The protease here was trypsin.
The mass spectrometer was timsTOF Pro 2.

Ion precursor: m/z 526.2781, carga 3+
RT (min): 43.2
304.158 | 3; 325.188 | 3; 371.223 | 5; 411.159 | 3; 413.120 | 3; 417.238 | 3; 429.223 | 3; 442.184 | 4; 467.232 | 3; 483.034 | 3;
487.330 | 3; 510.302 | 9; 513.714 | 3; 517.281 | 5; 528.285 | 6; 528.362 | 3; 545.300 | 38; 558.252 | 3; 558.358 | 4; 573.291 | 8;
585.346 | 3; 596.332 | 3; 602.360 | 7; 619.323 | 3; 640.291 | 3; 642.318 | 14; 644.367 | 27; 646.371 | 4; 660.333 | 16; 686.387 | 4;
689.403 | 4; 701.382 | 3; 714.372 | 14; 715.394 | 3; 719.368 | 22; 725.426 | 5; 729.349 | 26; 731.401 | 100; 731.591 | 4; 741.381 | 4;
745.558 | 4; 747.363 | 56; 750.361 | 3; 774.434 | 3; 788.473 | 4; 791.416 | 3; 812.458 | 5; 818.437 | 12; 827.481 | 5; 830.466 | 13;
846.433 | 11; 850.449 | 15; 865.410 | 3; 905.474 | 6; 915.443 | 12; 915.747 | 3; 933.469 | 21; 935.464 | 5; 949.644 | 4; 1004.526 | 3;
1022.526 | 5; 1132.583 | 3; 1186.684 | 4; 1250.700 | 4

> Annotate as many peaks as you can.
y6	731.401
b7	747.363
y4	545.300
y5	644.367
b7-H2O	729.349
a7	719.368
b9	933.469
b6	660.333
y6-NH3	714.372
b6-H2O	642.318
y7	830.466
b9-H2O	915.443
b8	846.433
b5	573.291
y4-NH3	528.285
y7-H2O	812.458
b9++	467.232
y2	304.158
y9	1004.526
b13++	715.394
y3	417.238

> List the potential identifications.
TRVTDSSVSVQLRE (0.99)

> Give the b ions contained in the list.
b5, b6, b7, b8, b9 and b13.